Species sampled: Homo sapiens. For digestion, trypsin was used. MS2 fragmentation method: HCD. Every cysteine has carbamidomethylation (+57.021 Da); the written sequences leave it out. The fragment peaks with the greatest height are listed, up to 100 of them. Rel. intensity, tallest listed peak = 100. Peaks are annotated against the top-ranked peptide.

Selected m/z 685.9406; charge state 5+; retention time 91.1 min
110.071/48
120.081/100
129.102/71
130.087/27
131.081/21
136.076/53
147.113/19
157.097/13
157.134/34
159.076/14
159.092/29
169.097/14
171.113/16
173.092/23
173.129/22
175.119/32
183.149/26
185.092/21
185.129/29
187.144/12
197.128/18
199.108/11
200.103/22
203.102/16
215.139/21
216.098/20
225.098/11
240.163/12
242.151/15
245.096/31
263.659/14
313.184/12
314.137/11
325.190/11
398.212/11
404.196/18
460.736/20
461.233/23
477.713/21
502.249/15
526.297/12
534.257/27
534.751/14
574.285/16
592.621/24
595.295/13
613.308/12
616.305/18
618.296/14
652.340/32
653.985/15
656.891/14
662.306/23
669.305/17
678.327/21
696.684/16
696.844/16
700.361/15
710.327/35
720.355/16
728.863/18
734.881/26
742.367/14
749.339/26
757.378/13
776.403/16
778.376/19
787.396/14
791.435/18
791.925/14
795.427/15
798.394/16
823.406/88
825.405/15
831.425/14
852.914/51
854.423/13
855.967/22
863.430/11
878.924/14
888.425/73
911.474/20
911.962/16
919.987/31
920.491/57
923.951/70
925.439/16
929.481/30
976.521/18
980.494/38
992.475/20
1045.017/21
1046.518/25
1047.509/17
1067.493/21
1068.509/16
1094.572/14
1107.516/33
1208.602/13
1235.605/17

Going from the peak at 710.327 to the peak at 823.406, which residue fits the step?
The residue mass of leucine or isoleucine (L/I) is 113.084, which matches the gap of 113.079.

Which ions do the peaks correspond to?
immonium H (110.071); immonium F (120.081); AS-CO internal (131.081); immonium Y (136.076); a2 (157.134); AS internal (159.076); immonium W (159.092); y1 (175.119); b2 (185.129); LT-CO internal (187.144); LT-H2O internal (197.128); AGA internal (200.103); LT internal (215.139); SAG internal (216.098); SH internal (225.098); GAL internal (242.151); PM[Oxidation] internal (245.096); y4++ (263.659); AGFQ internal (404.196); b8++ (460.736); b8++ isotope (461.233); b9++ (534.257); y15+++ (592.621); b5 (595.295); y16+++ (616.305); y10++ (618.296); y17+++ (653.985); y11-NH3++ (678.327); y19+++ (696.684); b6 (710.327); y20+++ (720.355); y6 (776.403); b7 (823.406); y14++ (852.914); y15++ (888.425); y16++ (923.951); y17++ (980.494); y8 (992.475); b9 (1067.493); y9 (1107.516); b23-H2O++ (1208.602); y10 (1235.605)

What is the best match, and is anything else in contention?
- LASHWDLPM[Oxidation]LSAGALAAGFQHKDSEYSHLTR	99%

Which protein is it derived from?
Atrial natriuretic peptide receptor 3 (NPR3, P17342), residues 146 to 176.

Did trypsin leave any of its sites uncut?
Missed cleavages: 1; C-terminal to K22.

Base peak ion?
The ion observed at m/z 120.081 is immonium F. It represents the immonium ion of phenylalanine.

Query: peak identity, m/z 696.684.
m/z 696.684 is identified as y19+++, representing the last 19 residues (GALAAGFQHKDSEYSHLTR), charge 3+.